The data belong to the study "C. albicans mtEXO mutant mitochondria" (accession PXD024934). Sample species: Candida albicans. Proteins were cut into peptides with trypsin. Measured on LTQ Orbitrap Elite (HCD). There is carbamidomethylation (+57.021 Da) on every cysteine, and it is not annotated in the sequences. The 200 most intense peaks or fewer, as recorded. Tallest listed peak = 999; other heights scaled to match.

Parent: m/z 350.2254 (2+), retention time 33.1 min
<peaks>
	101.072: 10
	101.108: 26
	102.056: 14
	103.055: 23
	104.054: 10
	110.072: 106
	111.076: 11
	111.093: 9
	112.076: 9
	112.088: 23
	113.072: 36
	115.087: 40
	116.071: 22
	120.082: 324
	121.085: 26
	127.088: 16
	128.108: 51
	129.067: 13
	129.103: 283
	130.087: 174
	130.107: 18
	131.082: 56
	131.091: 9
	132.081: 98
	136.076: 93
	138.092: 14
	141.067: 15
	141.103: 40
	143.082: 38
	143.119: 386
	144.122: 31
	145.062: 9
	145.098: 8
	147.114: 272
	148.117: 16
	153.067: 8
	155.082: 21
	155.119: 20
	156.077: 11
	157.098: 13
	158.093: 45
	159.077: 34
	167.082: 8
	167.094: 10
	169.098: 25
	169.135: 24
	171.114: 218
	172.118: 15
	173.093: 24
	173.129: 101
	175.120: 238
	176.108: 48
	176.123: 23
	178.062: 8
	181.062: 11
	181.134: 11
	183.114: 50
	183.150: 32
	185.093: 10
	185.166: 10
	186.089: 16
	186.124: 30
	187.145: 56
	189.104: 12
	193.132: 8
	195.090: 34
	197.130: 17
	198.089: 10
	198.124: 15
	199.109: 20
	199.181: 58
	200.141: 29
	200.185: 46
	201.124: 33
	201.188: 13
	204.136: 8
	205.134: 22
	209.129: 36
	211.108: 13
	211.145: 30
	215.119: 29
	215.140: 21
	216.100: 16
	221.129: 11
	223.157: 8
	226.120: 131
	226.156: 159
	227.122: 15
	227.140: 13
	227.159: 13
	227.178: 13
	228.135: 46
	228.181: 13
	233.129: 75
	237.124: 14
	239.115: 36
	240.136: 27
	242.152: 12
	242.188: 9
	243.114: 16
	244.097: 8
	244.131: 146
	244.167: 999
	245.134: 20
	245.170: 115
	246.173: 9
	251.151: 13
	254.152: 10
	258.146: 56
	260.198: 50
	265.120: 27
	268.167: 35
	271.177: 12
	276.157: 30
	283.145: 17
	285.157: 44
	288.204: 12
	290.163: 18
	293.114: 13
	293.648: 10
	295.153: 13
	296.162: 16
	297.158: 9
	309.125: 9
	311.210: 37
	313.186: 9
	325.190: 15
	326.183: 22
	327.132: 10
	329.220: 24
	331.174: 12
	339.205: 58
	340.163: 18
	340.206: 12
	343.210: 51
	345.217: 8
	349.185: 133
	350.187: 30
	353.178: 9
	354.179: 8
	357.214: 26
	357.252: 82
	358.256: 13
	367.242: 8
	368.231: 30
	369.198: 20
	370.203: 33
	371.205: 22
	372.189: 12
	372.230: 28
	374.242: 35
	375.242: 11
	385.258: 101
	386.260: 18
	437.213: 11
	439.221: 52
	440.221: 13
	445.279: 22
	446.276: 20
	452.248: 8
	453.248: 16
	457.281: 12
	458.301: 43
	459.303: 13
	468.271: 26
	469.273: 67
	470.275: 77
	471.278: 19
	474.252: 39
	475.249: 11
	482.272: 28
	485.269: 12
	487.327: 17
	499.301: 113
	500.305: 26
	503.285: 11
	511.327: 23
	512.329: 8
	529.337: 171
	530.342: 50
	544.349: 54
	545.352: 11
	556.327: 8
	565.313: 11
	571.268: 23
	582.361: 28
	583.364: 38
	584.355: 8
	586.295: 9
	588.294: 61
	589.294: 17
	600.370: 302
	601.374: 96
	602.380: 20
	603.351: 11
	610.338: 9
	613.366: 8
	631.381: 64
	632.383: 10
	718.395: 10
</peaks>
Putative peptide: VAATLPK
Confidence: 99%
Chemical formula: C32H58N8O9; Theoretical neutral mass: 698.4327 Da; Share of listed intensity explained: 45%; Cleavages seen: 6 of 6; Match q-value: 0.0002; Protein: Glucose-inactivated glycerol proton symporter (HGT10, Q5A8J5); Species: Candida albicans; Measured neutral mass: 698.436 Da
Assignments: Imm-K 101.108 | y(1)-H2O 129.103 | y(1)-NH3 130.087 | y(1)-H2O isotope 130.107 | y(1)-NH3 isotope 131.091 | a(2) 143.119 | a(2) isotope 144.122 | y(1) 147.114 | y(1) isotope 148.117 | b(2) 171.114 | b(2) isotope 172.118 | int. AAT-H2O 226.120 | y(2)-H2O 226.156 | int. AAT-H2O isotope 227.122 | y(2)-NH3 227.140 | y(2)-H2O isotope 227.159 | b(3) 242.152 | int. AAT 244.131 | y(2) 244.167 | int. AAT isotope 245.134 | y(2) isotope 245.170 | y(2) 2nd isotope 246.173 | b(4)-H2O 325.190 | int. AATL 357.214 | y(3) 357.252 | y(3) isotope 358.256 | y(4) 458.301 | y(4) isotope 459.303 | y(5)-H2O 511.327 | y(5)-H2O isotope 512.329 | y(5) 529.337 | y(5) isotope 530.342 | y(6)-H2O 582.361 | y(6) 600.370 | y(6) isotope 601.374 | y(6) 2nd isotope 602.380